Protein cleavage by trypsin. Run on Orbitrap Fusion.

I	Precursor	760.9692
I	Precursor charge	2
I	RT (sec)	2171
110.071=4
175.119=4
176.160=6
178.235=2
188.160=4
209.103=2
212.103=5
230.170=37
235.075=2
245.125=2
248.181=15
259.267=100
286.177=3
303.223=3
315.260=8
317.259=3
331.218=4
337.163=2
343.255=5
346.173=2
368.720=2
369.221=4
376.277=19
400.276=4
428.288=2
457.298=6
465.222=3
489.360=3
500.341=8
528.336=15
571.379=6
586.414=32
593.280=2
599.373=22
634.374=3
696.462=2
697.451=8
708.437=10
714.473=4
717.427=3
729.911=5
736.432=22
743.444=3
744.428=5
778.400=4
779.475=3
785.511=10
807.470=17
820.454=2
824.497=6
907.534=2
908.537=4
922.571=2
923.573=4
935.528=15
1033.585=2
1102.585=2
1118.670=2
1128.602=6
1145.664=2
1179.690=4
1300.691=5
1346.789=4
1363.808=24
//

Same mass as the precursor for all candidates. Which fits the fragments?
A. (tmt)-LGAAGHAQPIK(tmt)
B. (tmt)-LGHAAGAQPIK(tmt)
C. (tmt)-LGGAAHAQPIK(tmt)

Answer: C

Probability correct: 0.99
Peak identities:
- 110.07: imm(H)
- 230.17: cleaved tag
- 315.26: a(1)
- 337.16: int HAQ
- 343.26: b(1)
- 368.72: b(6)++
- 376.28: y(1)
- 400.28: b(2)
- 457.30: b(3)
- 489.36: y(2)
- 500.34: a(4)
- 528.34: b(4)
- 571.38: a(5)
- 586.41: y(3)
- 599.37: b(5)
- 696.46: y(4)-H2O
- 697.45: y(4)-NH3
- 708.44: a(6)
- 714.47: y(4)
- 736.43: b(6)
- 779.48: a(7)
- 785.51: y(5)
- 807.47: b(7)
- 907.53: a(8)
- 922.57: y(6)
- 935.53: b(8)
- 1145.66: b(10)